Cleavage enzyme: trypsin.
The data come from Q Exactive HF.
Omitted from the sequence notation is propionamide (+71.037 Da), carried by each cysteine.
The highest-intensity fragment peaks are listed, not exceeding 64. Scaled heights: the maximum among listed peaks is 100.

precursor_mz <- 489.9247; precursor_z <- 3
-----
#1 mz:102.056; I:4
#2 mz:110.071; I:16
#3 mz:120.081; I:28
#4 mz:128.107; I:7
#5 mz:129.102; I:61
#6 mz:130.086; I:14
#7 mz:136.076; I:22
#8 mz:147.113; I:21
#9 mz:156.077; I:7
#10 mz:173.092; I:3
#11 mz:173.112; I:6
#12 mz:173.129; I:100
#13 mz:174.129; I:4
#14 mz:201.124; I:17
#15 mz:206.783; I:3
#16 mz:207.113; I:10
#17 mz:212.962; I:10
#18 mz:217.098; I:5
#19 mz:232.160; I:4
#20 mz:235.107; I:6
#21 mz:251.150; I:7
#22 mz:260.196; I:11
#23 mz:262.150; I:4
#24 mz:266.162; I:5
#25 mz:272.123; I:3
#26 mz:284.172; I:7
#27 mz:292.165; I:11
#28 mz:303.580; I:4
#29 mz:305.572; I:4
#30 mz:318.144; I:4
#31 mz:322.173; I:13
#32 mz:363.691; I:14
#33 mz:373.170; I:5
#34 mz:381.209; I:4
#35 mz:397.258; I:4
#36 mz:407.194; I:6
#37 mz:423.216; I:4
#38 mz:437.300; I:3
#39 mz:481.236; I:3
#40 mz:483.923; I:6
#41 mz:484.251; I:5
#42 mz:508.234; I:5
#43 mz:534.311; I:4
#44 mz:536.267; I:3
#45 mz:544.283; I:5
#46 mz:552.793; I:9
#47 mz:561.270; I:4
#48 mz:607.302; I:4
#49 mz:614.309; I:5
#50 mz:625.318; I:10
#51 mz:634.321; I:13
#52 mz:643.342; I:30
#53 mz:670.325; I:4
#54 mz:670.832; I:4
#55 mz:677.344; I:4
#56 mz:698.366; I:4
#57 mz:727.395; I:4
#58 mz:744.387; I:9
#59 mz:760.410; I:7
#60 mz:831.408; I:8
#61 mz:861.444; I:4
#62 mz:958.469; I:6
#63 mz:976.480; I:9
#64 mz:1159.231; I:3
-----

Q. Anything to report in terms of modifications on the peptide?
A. No modification to report.

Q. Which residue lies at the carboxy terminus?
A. Lysine (K).

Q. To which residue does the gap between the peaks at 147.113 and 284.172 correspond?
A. The peaks are 137.059 apart, matching histidine (H) with residue mass 137.059.

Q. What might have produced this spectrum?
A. SIYKDTPEHLHK - 0.99

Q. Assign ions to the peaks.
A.
147.113  y(1)
284.172  y(2)
397.258  y(3)
534.311  y(4)
760.410  y(6)
861.444  y(7)
976.480  y(8)
552.793  y(9)++
634.321  y(10)++
423.216  y(10)+++
201.124  b(2)
607.302  b(5)
536.267  b(9)++
129.102  y(1)-H2O
130.086  y(1)-NH3
266.162  y(2)-H2O
958.469  y(8)-H2O
544.283  y(9)-NH3++
625.318  y(10)-H2O++
173.129  a(2)
483.923  parent-H2O+++
484.251  parent-NH3+++
251.150  int(HL)
292.165  int(YK)
407.194  int(YKD)
102.056  imm(E)
110.071  imm(H)
136.076  imm(Y)